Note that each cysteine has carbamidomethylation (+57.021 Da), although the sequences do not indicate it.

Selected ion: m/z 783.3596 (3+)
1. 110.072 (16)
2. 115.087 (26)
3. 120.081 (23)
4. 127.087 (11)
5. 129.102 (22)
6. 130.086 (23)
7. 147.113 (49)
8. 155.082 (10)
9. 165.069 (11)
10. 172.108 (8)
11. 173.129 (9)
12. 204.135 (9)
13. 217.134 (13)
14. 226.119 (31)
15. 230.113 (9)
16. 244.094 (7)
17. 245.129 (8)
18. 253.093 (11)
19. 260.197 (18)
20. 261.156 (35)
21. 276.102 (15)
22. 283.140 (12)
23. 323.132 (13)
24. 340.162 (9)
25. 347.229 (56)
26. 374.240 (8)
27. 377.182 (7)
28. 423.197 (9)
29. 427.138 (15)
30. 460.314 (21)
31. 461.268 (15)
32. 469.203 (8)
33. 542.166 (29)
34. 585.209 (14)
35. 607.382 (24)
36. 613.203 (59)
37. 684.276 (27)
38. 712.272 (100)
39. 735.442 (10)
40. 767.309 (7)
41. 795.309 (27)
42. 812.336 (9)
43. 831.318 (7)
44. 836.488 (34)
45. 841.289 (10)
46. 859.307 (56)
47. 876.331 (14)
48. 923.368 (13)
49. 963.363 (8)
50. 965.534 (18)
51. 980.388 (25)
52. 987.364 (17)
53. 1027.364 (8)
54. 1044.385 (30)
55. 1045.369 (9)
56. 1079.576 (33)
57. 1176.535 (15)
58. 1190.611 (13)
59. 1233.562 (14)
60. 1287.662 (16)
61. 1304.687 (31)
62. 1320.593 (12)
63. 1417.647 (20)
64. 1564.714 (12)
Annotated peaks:
- y1 +K, 147.113
- y2 +I, 260.197
- y3 +S, 347.229
- y4 +L, 460.314
- y5 +F, 607.382
- y6 +Q, 735.442
- y7 +T, 836.488
- y8 +E, 965.534
- y9 +N, 1079.576
- y11 +PQ, 1304.687
- b3 +CEH, 427.138
- b4 +D, 542.166
- b5 +A, 613.203
- b6 +V, 712.272
- b7 +M(+15.99), 859.307
- b8 +Q, 987.364
- b9 +G, 1044.385
- y1-H2O, 129.102
- y1-NH3, 130.086
- y10-NH3, 1190.611
- y11-NH3, 1287.662
- b7-CH4SO, 795.309
- b7-H2O, 841.289
- b8-CH4SO, 923.368
- b9-CH4SO, 980.388
- b9-NH3, 1027.364
- a5, 585.209
- a6, 684.276
- a7, 831.318
- int GP-CO, 127.087
- int GP, 155.082
- int PQ, 226.119
- int TQ, 230.113
- int NE, 244.094
- int HD, 253.093
- int M(+15.99)Q, 276.102
- int QGP, 283.140
- int PQN, 340.162
- int TQF, 377.182
- int HDAV, 423.197
- int PQNE, 469.203
- immonium H, 110.072
- immonium F, 120.081
Leading candidate: CEHDAVM(+15.99)QGPQNETQFLSIK - very high, 99%
Elemental formula: C98H154N28O35S2 | Share of listed intensity explained: 78% | Measured neutral mass: 2347.057 Da

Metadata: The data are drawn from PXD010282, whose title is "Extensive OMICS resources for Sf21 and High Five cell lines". The study's record names Spodoptera frugiperda and Trichoplusia ni. The sample: strain: Sf21; material: cells; extract: tryptic peptides, high pH reversed-phase prefractionated; method: MaxQuant Andromeda peak list, HCD FTMS. Peptides were produced with trypsin as the protease. Fragments with a clear isotope pattern were recalculated as singly charged ions.